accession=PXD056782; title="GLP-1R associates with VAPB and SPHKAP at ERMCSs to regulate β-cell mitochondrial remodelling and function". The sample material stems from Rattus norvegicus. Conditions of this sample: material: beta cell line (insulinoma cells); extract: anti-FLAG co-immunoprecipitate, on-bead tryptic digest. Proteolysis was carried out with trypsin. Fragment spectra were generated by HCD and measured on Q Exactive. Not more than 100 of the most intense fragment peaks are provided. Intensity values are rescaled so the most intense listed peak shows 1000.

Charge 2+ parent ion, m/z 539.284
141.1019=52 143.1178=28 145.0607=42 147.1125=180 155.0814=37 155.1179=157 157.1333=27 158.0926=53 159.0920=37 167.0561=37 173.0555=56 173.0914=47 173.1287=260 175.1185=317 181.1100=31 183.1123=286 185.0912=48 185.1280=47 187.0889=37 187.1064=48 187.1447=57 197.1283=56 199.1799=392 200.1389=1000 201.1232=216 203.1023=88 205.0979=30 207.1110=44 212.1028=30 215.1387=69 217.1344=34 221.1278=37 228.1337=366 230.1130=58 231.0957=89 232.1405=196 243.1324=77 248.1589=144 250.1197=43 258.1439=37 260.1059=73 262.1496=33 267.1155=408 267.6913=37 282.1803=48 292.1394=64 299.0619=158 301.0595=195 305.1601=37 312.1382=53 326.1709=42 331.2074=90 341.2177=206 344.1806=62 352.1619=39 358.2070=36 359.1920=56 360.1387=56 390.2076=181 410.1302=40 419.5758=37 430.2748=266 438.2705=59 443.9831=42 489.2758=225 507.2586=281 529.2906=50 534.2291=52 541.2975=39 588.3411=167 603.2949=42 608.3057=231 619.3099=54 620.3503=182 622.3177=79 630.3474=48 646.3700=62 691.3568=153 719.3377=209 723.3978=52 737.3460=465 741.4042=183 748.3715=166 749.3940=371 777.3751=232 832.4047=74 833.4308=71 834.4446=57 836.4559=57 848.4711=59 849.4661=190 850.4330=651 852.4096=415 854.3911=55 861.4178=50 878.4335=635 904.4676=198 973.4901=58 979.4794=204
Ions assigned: 147.1125 (y(1) +K), 248.1589 (y(2) +T), 507.2586 (y(4) +MQ), 608.3057 (y(5) +T), 737.3460 (y(6) +E), 850.4330 (y(7) +I), 228.1337 (b(2) +NL), 341.2177 (b(3) +I), 358.2070 (y(3)-H2O), 359.1920 (y(3)-NH3), 719.3377 (y(6)-H2O), 200.1389 (a(2)), 326.1709 (int IET-H2O), 344.1806 (int IET)
Call: NLIETMQTK - almost certain
Elemental formula: C45H80N12O16S; Residues the ladder does not order: N1-L2, M6-Q7